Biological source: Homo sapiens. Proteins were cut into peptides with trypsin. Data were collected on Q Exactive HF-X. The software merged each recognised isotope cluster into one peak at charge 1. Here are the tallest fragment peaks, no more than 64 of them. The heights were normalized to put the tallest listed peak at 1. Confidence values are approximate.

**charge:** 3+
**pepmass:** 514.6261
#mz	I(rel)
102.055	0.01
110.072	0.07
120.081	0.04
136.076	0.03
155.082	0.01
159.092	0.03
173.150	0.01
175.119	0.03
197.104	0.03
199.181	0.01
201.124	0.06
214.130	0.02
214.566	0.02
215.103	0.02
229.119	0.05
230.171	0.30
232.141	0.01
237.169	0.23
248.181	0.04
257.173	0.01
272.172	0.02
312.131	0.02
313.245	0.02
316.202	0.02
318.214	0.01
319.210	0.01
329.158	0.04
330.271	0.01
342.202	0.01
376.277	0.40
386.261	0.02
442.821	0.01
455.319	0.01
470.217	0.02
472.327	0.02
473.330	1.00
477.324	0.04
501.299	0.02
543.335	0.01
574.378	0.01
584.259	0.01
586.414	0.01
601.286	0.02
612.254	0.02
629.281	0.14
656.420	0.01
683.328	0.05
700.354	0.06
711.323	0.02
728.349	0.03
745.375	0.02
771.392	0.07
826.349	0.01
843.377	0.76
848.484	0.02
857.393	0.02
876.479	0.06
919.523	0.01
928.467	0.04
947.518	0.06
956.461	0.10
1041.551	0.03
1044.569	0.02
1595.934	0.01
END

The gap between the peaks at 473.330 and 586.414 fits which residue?
The match is leucine or isoleucine (L/I): gap 113.084, residue mass 113.084.

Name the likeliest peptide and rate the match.
GRDWNVDLIPK(+229.16), confident

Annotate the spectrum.
473.330 -> y2+, 843.377 -> b7+, 376.277 -> y1+, 230.171 -> tag ion, 237.169 -> y2++, 629.281 -> b5+, 956.461 -> b8+, 201.124 -> int(DL-CO), 700.354 -> a6+, 229.119 -> int(DL), 329.158 -> b3+, 928.467 -> a8+, 728.349 -> b6+, 159.092 -> imm W, 197.104 -> b2-NH3+, 312.131 -> b3-NH3+, 215.103 -> int(VD), 612.254 -> b5-NH3+, 214.130 -> b2+, 711.323 -> b6-NH3+, 470.217 -> b8-NH3++, 601.286 -> a5+, 342.202 -> int(DLI), 455.319 -> y2-H2O+, 586.414 -> y3+, 826.349 -> b7-NH3+

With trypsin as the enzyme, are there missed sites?
The missed-cleavage count is 1, with no cut after R2.